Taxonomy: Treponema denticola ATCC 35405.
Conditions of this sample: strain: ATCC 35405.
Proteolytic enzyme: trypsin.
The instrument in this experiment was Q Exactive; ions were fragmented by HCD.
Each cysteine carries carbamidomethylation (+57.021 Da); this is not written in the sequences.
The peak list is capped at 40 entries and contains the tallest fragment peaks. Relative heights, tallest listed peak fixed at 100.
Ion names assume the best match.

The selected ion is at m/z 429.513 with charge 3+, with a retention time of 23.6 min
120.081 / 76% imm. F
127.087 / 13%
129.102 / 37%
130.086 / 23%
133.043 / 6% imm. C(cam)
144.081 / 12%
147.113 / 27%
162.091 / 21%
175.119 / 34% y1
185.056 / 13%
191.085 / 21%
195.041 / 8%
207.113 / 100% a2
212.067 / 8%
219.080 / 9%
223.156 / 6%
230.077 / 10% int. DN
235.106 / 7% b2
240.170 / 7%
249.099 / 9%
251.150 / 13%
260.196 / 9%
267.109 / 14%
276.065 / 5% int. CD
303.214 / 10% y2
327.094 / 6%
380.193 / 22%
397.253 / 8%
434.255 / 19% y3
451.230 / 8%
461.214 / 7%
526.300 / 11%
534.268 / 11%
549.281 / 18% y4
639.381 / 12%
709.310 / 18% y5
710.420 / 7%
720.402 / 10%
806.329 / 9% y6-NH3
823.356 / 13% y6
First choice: SFDNNCDMKR, 99%
PTMs: only the fixed ones
Calculated mass: 1285.5180 Da
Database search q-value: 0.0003
Source protein: Transcription elongation factor GreA (greA, Q73J81)
Protein positions: 388-397
Species: Treponema denticola
Measured neutral mass: 1285.517 Da